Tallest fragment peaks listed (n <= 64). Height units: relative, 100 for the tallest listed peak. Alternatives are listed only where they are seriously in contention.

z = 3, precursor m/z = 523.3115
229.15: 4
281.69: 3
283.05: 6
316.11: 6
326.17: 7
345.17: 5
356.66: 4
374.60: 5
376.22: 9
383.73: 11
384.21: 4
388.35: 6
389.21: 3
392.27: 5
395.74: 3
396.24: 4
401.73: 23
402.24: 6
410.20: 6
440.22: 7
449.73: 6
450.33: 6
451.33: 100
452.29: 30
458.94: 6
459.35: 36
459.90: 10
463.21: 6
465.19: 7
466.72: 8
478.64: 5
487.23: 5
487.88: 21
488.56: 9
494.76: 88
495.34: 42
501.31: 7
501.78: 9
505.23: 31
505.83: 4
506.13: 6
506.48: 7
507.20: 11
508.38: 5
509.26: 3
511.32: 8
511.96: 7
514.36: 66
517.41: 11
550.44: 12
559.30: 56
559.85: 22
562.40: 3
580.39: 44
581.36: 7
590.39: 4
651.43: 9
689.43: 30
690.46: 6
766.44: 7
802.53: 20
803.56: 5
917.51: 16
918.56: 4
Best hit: (tmtpro)-LGDVLDAEK(tmtpro)
Match confidence: 0.99
Monoisotopic mass: 1566.9114 Da
Intensity explained: 56%
Bond coverage: 6 of 8
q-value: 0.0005
Source protein: ThiJ/PfpI family protein (KY5_4272c, A0A291QBW5)
Residues: 169-177
Protein's organism: Streptomyces formicae
Assignments: 451.33 = y1; 494.76 = b7(2+); 559.30 = b8(2+); 580.39 = y2; 459.35 = b6(2+); 689.43 = b4; 452.29 = y1 13C; 401.73 = b5(2+); 802.53 = b5; 917.51 = b6; 550.44 = b8-H2O(2+); 383.73 = y4(2+); 517.41 = precursor-H2O(3+); 651.43 = y3; 766.44 = y4; 581.36 = y2 13C; 690.46 = b4 13C; 803.56 = b5 13C; 918.56 = b6 13C; 590.39 = b3

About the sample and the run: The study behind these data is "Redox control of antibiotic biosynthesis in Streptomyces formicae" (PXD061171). Sample species: Streptomyces formicae. Conditions of this sample: material: whole-cell biomass; medium: SFM agar; time: 5 days growth. The digest was prepared with trypsin. The fragmentation method was CID, and the measurements were made on Orbitrap Eclipse. Fragments were measured at unit resolution, so match them within 0.5 m/z.